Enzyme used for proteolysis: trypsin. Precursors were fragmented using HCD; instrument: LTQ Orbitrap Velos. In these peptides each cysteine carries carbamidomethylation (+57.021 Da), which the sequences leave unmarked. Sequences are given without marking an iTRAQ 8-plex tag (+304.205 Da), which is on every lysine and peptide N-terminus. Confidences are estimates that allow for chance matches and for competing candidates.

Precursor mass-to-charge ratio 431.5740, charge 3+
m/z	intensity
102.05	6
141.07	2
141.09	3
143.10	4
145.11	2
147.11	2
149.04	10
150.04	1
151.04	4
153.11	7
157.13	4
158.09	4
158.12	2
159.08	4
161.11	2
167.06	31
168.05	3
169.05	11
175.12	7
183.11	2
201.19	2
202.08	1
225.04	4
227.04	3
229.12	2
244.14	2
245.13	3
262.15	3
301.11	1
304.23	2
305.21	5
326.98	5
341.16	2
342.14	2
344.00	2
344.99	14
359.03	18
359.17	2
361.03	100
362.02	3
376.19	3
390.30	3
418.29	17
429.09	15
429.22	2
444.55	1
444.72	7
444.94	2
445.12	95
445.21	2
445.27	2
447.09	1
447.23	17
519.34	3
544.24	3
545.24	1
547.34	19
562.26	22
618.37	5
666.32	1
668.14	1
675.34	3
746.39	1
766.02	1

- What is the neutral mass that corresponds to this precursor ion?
  1291.700 Da. Working: subtract the proton mass 1.00728 from the m/z, then multiply by 3.

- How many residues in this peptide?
  Residues: 9.

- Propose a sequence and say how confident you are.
  LEALDANSR, probability 0.99

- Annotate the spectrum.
  102.05 immonium E | 158.09 y1-NH3 | 175.12 y1 | 244.14 y2-H2O | 245.13 y2-NH3 | 262.15 y2 | 301.11 internal-DAN | 305.21 whole tag | 359.17 y3-NH3 | 376.19 y3 | 390.30 a1 | 418.29 b1 | 429.22 y4-H2O | 447.23 y4 | 519.34 a2 | 544.24 y5-H2O | 545.24 y5-NH3 | 547.34 b2 | 562.26 y5 | 618.37 b3 | 675.34 y6